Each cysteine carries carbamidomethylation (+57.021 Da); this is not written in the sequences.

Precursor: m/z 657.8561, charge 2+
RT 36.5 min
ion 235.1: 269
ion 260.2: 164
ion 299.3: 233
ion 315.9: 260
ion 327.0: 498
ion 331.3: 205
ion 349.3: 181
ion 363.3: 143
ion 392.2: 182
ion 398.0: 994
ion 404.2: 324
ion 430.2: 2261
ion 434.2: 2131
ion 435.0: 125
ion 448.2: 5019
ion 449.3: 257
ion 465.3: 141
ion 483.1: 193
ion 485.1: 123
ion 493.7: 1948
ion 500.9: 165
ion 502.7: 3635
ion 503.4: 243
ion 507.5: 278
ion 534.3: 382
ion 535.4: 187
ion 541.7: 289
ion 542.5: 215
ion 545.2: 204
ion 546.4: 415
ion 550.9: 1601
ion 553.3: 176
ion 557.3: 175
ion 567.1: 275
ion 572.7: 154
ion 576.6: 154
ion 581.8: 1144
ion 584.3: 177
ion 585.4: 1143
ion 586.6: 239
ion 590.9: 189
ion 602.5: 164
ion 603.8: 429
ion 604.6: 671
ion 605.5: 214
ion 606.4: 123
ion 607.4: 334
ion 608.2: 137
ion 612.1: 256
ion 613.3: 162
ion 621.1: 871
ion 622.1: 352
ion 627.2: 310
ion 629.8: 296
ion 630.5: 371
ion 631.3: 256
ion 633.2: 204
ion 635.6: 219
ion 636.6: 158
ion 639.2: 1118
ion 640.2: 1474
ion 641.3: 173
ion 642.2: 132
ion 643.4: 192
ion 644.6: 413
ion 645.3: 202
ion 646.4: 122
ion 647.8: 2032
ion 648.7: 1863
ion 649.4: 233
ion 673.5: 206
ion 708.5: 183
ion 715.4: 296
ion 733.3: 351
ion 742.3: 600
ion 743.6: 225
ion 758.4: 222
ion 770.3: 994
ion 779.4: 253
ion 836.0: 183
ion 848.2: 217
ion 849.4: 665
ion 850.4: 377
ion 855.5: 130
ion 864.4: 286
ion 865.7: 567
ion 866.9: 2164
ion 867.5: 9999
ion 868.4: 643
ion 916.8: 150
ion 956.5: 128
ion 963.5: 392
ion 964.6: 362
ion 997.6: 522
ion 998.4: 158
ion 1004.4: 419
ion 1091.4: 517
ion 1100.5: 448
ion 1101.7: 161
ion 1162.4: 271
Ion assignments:
* 430.2 = b(3)-H2O
* 434.2 = y(8)^2+
* 448.2 = b(3)
* 449.3 = b(3) 13C
* 502.7 = y(9)^2+
* 545.2 = b(4)
* 581.8 = b(10)^2+
* 770.3 = y(7)
* 867.5 = y(8)
* 868.4 = y(8) 13C
* 963.5 = b(8)
* 1004.4 = y(9)
* 1091.4 = b(9)
* 1162.4 = b(10)
Best hit: YFHPPAHLQAK(+6.02)
Conf.: near certain
Mods: a heavy SILAC label on K11
Theoretical neutral mass: 1313.6976 Da
Mass error: +0.0 ppm
Intensity explained: 45%
Cleavages seen: 6 of 10
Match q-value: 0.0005
Neutral mass: 1313.698 Da
Order not fixed by the main ion series: Y1-F2, P5-L8

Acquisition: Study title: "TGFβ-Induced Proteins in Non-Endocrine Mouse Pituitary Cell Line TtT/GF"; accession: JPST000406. This sample is of Mus musculus origin. The sample: strain: TtT/GF; material: cultured cells; silac mix: vehicle (light) and TGFβ (heavy); fraction: fraction 21. Protein cleavage by trypsin. Spectra were acquired on LTQ Orbitrap. Fragment masses are of low resolution, good to about 0.5 m/z.